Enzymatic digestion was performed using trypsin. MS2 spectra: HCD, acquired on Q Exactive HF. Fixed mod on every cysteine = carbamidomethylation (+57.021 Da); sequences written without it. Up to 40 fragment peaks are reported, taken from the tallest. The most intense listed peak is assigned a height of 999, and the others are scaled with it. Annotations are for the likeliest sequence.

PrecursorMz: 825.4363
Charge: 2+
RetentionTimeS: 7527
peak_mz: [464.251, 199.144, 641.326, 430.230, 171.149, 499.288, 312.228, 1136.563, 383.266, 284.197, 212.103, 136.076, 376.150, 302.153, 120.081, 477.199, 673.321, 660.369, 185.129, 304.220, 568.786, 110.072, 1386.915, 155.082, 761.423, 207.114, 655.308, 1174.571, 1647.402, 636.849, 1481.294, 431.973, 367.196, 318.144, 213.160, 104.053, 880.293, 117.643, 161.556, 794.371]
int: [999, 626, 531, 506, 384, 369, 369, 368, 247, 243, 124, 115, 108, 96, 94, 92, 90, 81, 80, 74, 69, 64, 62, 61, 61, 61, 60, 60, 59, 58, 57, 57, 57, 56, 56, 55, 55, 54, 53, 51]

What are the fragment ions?
367.196,y3+ +GYK
464.251,y4+ +P
660.369,y6+ +PV
761.423,y7+ +T
1136.563,y10+ +PYD
568.786,y10++
199.144,b2+ +VV
312.228,b3+ +L
383.266,b4+ +A
171.149,a2+
155.082,internal PG
185.129,internal LA
213.160,internal VL
284.197,internal VLA
318.144,internal PGY
376.150,internal PYD
477.199,internal PYDT
673.321,internal PYDTPV
104.053,immonium M
136.076,immonium Y

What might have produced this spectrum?
VVLAMPYDTPVPGYK (prob. 0.99)

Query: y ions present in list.
y3, y4, y6, y7 and y10.

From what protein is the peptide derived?
Glycogen phosphorylase, brain form (PYGB, P11216), residues 221 to 235.

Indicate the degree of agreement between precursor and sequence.
The mass error is +2.8 ppm, as the calculated m/z is 825.4340.